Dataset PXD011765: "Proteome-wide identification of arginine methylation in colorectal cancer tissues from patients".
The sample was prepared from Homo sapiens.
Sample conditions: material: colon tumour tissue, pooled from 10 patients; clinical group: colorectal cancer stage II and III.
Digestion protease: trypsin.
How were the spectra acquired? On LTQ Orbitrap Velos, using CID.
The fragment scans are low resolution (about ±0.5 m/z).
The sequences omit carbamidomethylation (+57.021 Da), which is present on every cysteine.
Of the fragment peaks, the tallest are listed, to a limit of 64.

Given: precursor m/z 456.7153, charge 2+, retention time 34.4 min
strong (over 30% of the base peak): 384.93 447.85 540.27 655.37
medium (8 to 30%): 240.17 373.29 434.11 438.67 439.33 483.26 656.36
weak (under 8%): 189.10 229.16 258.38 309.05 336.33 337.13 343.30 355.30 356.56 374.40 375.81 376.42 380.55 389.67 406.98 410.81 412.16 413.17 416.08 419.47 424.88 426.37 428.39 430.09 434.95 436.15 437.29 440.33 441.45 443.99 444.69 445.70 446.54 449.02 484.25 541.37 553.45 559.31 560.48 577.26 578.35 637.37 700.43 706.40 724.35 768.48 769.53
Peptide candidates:
1) GSLDGFM[+15.9949]R[+14.0157], probability 99%
PTMs: oxidation on M7 and methylation on R8; Formula: C38H61N11O13S; Precursor mass error: -1.2 ppm; Explained intensity: 76%; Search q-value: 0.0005; Taxon: Homo sapiens
Identified fragments: 189.10 y1 +R[+14.0157]; 336.33 y2 +M[+15.9949]; 483.26 y3 +F; 540.27 y4 +G; 655.37 y5 +D; 768.48 y6 +L; 384.93 y6(2+); 428.39 y7(2+) +S; 373.29 b4; 430.09 b5 +G; 577.26 b6 +F; 724.35 b7 +M[+15.9949]; 240.17 b3-H2O; 355.30 b4-H2O; 412.16 b5-H2O; 559.31 b6-H2O; 447.85 p-H2O(2+); 374.40 b4 isotope; 413.17 b5-H2O isotope; 484.25 y3 isotope; 541.37 y4 isotope; 578.35 b6 isotope; 656.36 y5 isotope; 769.53 y6 isotope